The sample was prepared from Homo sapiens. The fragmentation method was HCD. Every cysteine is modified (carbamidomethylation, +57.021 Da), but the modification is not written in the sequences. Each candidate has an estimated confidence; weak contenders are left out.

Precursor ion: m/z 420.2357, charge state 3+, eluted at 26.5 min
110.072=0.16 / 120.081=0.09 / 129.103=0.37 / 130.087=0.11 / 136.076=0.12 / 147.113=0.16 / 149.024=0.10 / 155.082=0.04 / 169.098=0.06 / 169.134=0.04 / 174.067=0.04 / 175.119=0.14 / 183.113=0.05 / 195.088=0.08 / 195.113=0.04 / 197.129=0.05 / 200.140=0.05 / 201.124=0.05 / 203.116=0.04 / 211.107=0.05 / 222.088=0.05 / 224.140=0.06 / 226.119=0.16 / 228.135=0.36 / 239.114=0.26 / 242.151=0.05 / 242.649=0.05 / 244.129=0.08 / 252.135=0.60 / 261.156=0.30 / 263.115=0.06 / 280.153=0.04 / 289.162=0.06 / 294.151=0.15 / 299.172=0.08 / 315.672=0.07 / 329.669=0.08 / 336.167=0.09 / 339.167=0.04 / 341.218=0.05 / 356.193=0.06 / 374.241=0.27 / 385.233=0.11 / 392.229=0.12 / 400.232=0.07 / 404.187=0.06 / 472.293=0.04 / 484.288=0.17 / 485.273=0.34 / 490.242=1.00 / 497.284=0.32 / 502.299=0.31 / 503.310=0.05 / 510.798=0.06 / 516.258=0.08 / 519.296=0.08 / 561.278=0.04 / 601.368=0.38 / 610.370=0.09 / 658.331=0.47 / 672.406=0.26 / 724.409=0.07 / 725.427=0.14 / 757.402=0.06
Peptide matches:
  THPPGPAVQLNK - 0.99
PTMs: none; Formula: C56H91N17O16; Theoretical neutral mass: 1257.6830 Da; Precursor mass error: +1.8 ppm; Share of listed intensity explained: 74%; Source protein: Ribosomal RNA processing protein 1 homolog B (RRP1B, Q14684); Residues the ladder does not order: T1-H2, P4-G5
Ion assignments: 110.072 is imm. H, 129.103 is y1-18, 130.087 is y1-17, 147.113 is y1, 155.082 is internal PG, 169.098 is internal PA, 195.113 is internal PP, 200.140 is internal VQ-28, 226.119 is internal GPA, 228.135 is internal VQ, 239.114 is b2, 242.151 is internal QL, 244.129 is y2-17, 252.135 is internal PPG, 261.156 is y2, 294.151 is b6^2, 299.172 is internal AVQ, 329.669 is b7^2, 336.167 is b3, 341.218 is internal VQL, 356.193 is internal QLN, 374.241 is y3, 385.233 is y7^2, 484.288 is y4-18, 485.273 is y4-17, 490.242 is b5, 502.299 is y4, 510.798 is y10^2, 519.296 is internal PPGPAV, 601.368 is y5, 658.331 is b7, 672.406 is y6, 757.402 is b8